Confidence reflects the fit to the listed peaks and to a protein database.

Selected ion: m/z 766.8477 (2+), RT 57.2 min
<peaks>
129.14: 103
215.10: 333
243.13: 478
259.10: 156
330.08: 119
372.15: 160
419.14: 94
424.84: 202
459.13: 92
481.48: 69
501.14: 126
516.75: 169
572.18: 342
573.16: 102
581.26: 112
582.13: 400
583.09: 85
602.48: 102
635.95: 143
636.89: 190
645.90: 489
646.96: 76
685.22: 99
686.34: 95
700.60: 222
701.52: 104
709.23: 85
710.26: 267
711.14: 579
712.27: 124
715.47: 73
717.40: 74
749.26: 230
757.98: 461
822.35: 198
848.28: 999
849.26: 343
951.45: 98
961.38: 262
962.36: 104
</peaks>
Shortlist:
#1 LEEEALHEYRED (prob. 0.99)
Error: +1.2 ppm
Intensity explained: 82%
Bonds covered: 10 of 11
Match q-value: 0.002
Assigned peaks:
<peaks>
129.14: 103 <?>
215.10: 333 <a(2)>
243.13: 478 <b(2)>
259.10: 156 <?>
330.08: 119 <?>
372.15: 160 <b(3)>
419.14: 94 <y(3)>
424.84: 202 <y(6)²⁺>
459.13: 92 <?>
481.48: 69 <y(7)²⁺>
501.14: 126 <b(4)>
516.75: 169 <y(8)²⁺>
572.18: 342 <b(5)>
573.16: 102 <b(5)+i>
581.26: 112 <y(9)²⁺>
582.13: 400 <y(4)>
583.09: 85 <y(4)+i>
602.48: 102 <?>
635.95: 143 <b(10)²⁺>
636.89: 190 <y(10)-H2O²⁺>
645.90: 489 <y(10)²⁺>
646.96: 76 <?>
685.22: 99 <b(6)>
686.34: 95 <?>
700.60: 222 <?>
701.52: 104 <?>
709.23: 85 <?>
710.26: 267 <y(11)²⁺>
711.14: 579 <y(5)>
712.27: 124 <y(5)+i>
715.47: 73 <?>
717.40: 74 <?>
749.26: 230 <?>
757.98: 461 <p-H2O²⁺>
822.35: 198 <b(7)>
848.28: 999 <y(6)>
849.26: 343 <y(6)+i>
951.45: 98 <b(8)>
961.38: 262 <y(7)>
962.36: 104 <y(7)+i>
</peaks>

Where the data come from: Proteins were cut into peptides with trypsin. Precursor fragmentation: HCD. Fragments were measured at unit resolution, so match them within 0.5 m/z.